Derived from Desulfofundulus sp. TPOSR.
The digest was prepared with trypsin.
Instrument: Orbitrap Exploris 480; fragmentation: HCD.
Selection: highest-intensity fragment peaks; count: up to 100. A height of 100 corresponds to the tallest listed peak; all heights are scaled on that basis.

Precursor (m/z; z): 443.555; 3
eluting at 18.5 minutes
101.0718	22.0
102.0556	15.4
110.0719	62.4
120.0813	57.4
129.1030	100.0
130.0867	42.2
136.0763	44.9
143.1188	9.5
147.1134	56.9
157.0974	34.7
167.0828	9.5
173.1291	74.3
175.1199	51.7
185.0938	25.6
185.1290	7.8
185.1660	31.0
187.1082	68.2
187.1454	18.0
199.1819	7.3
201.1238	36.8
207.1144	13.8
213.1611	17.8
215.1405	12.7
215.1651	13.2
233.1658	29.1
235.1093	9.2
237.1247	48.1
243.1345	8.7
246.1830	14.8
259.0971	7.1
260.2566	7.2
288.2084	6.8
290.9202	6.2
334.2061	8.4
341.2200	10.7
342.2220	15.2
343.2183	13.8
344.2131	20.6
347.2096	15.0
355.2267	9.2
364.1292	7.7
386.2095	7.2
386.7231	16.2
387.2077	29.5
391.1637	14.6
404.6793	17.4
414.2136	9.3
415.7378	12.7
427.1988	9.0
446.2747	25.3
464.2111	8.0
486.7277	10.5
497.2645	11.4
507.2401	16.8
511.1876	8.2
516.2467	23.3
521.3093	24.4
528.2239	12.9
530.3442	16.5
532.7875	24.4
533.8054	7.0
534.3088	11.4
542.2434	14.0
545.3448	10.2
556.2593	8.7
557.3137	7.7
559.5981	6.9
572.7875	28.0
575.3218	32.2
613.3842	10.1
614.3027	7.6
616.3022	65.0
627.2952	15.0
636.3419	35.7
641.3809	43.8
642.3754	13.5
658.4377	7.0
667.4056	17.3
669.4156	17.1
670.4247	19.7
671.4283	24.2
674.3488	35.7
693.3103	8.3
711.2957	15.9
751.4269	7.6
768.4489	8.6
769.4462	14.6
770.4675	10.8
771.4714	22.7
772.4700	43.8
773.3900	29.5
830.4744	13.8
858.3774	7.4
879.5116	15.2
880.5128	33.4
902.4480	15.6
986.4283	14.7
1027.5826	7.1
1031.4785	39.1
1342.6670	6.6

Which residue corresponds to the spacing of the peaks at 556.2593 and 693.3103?
The separation is 137.0510, consistent with histidine (H) at residue mass 137.0589.

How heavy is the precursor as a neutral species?
1327.643 Da, i.e. (m/z − 1.00728) × 3.

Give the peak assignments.
y1 +K	147.1134
y2 +V	246.1830
y4 +FQ	521.3093
y5 +D	636.3419
y6 +H	773.3900
y6++	387.2077
y7 +E	902.4480
y8 +E	1031.4785
y8++	516.2467
y9++ +I	572.7875
y10++ +S	616.3022
b2 +PS	185.0938
b5 +IEE	556.2593
b6 +H	693.3103
b7++ +D	404.6793
b9++ +FQ	542.2434
y1-H2O	129.1030
y1-NH3	130.0867
y8-H2O++	507.2401
b2-H2O	167.0828
a2	157.0974
int DFQ	391.1637
int HDFQ	528.2239
imm(Q)	101.0718
imm(E)	102.0556
imm(H)	110.0719
imm(F)	120.0813

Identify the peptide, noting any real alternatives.
PSIEEHDFQVK [secure, 99%]

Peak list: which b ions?
b2, b5, b6, b7 and b9.

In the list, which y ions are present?
y1, y2, y4, y5, y6, y7, y8, y9 and y10.

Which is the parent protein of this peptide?
Translation initiation factor IF-3 (infC, A0A1M6F777, Desulfofundulus thermosubterraneus), residues 106 to 116.

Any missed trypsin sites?
None.